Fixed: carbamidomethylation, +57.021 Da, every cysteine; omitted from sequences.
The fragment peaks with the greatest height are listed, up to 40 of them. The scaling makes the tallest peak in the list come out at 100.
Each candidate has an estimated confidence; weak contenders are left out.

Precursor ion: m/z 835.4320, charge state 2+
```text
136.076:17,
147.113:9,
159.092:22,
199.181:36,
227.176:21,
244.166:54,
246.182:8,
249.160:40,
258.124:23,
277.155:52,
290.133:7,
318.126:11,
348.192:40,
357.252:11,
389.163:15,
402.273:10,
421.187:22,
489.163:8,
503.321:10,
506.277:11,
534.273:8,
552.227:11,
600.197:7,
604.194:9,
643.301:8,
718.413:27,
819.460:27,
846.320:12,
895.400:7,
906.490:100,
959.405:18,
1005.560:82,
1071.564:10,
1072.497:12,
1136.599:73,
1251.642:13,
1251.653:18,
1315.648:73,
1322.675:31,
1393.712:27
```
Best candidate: IYAWMVSTGGTTGVVK, 99%
Mods: none
Calculated monoisotopic mass: 1668.8545 Da
Mass error: -3.0 ppm
Matched intensity: 68%
Bonds covered: 11 of 15
From protein: Luciferin 4-monooxygenase-like (LOC113493425, A0A7E5VFZ4)
Location: 175-190
Organism: Trichoplusia ni
Observed mass: 1668.849 Da
Stretches of unproven order: I1-Y2, G9-T11, G13-V14
Peak annotations: 906.490 -> y10+, 1005.560 -> y11+, 1136.599 -> y12+, 277.155 -> b2+, 249.160 -> a2+, 348.192 -> b3+, 1322.675 -> y13+, 1393.712 -> y14+, 718.413 -> y8+, 819.460 -> y9+, 258.124 -> int AW, 159.092 -> W immonium, 421.187 -> int YAW, 136.076 -> Y immonium, 389.163 -> int AWM, 506.277 -> a4+, 552.227 -> int YAWM, 318.126 -> int WM, 402.273 -> y4+, 503.321 -> y5+, 147.113 -> y1+, 246.182 -> y2+, 534.273 -> b4+, 290.133 -> int WM-CO

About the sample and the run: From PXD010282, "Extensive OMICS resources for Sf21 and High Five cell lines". Species in the dataset: Spodoptera frugiperda and Trichoplusia ni. Sample details: strain: High Five; material: cells; extract: tryptic peptides, high pH reversed-phase prefractionated; method: MaxQuant Andromeda peak list, HCD FTMS. Protein cleavage by trypsin. Note that fragments of known charge are reported as if singly charged.